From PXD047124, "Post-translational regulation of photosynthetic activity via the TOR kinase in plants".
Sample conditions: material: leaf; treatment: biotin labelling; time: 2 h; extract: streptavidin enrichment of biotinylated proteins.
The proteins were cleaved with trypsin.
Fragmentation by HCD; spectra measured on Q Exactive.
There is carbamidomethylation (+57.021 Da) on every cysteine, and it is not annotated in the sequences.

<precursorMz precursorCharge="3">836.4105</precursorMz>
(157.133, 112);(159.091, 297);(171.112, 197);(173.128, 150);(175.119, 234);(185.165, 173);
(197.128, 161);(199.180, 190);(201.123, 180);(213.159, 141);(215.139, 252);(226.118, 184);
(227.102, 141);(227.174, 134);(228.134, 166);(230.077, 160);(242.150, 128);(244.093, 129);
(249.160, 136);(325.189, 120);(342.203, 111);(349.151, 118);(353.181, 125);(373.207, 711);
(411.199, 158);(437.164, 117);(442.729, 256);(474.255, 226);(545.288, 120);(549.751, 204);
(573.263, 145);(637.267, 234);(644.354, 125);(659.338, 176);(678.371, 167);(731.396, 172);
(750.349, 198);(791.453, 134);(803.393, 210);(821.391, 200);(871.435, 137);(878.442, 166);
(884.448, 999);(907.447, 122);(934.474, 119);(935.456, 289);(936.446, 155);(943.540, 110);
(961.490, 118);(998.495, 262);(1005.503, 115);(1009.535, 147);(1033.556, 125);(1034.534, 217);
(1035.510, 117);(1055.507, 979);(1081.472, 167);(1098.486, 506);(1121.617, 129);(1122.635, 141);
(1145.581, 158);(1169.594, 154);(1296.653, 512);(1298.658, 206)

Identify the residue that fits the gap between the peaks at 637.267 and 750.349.
With a residue mass of 113.084, leucine or isoleucine (L/I) matches the gap of 113.082.

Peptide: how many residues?
The peptide has 24 residues.

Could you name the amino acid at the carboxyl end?
Threonine, written T.

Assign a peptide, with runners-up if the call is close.
  DGGFM(ox)LLANYIGALGNPQNAKPET - 99%

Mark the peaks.
b3 at 230.08; internal-IGA at 242.15; internal-ANY at 349.15; internal-PQNA at 411.20; y8^2 at 442.73; y4 at 474.26; y5 at 545.29; b6-CH4SO at 573.26; b6 at 637.27; y6 at 659.34; b7 at 750.35; b8 at 821.39; b9-CH4SO at 871.44; y8 at 884.45; y9 at 998.50; y10 at 1055.51; b10-NH3 at 1081.47; b10 at 1098.49; y13 at 1296.65

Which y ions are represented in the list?
y4, y5, y6, y8, y9, y10 and y13.

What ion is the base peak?
The peak at m/z 884.448 is assigned to y8, which represents the last 8 residues (PQNAKPET), charge 1+.

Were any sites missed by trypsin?
No, none.